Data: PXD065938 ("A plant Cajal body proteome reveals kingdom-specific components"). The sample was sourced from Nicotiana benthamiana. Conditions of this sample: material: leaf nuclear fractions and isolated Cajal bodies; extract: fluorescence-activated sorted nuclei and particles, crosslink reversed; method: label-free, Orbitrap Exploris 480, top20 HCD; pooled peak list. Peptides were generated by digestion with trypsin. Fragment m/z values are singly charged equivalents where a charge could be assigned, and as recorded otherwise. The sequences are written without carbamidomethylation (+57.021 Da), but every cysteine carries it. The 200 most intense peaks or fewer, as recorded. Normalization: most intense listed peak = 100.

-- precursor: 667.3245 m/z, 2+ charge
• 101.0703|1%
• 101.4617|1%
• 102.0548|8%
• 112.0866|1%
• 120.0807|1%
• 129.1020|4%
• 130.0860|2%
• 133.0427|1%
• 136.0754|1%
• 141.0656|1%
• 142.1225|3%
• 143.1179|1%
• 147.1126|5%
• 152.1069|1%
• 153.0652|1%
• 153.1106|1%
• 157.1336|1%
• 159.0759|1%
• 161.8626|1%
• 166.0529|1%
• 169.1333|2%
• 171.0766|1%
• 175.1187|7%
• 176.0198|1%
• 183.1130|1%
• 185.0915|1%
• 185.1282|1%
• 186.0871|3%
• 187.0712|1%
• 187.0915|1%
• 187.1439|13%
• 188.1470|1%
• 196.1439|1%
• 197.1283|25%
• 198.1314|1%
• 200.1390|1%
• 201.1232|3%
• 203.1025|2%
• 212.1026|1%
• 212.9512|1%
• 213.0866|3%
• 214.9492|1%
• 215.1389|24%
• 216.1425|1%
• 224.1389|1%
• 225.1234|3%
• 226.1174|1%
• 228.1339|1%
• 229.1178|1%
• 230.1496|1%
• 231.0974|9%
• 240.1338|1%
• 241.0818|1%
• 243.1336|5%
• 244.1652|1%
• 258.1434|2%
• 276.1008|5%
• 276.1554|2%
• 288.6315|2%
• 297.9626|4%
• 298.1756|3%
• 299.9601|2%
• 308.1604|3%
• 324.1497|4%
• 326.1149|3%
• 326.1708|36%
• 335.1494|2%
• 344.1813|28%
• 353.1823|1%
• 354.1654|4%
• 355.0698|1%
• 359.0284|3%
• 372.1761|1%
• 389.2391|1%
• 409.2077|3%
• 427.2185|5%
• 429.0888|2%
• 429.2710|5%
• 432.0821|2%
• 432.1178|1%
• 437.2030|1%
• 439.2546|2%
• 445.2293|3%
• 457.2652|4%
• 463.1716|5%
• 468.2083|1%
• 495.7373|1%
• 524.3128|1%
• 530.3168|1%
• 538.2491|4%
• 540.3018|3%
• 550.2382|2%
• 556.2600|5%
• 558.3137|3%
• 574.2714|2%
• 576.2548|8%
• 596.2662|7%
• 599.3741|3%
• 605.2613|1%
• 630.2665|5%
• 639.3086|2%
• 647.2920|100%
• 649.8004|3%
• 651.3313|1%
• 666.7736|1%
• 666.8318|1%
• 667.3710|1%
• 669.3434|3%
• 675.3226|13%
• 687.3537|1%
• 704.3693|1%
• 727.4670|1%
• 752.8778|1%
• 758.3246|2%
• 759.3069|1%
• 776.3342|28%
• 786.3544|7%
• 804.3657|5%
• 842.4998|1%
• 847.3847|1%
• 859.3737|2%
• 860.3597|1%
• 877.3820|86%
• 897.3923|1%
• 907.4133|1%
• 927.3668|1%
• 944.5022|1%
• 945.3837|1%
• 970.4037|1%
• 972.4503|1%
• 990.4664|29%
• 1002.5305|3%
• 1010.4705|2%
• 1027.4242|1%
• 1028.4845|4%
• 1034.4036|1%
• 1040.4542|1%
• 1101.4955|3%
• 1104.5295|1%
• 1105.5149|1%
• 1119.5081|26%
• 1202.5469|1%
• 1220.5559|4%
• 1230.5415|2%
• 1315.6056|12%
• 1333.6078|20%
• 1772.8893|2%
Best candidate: LTEITEPSQCR
Reliability: 0.99
Modifications: only the fixed ones | Bond coverage: 9 of 10 | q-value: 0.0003 | Neutral mass: 1332.634 Da
Peak labels:
Imm-Q	101.0703
Imm-E	102.0548
Imm-R-NH3	112.0866
Imm-C(cam)	133.0427
y1	175.1187
PS internal	185.0915
a2	187.1439
a2 isotope	188.1470
b2-H2O	197.1283
b2-H2O isotope	198.1314
TE-CO internal	203.1025
TE-H2O internal	213.0866
b2	215.1389
b2 isotope	216.1425
EI-H2O internal	225.1234
TE internal	231.0974
EI internal	243.1336
y5++	324.1497
b3-H2O	326.1708
y2	335.1494
b3	344.1813
a4	429.2710
b4-H2O	439.2546
TEIT internal	445.2293
b4	457.2652
y8++	495.7373
a5	530.3168
b5-H2O	540.3018
y4	550.2382
b5	558.3137
y5-NH3	630.2665
y5	647.2920
b6-H2O	669.3434
b6	687.3537
y6-H2O	758.3246
y6-NH3	759.3069
y6	776.3342
y7-H2O	859.3737
y7-NH3	860.3597
y7	877.3820
y8-H2O	972.4503
y8	990.4664
y9-H2O	1101.4955
y9	1119.5081
y10-H2O	1202.5469
y10	1220.5559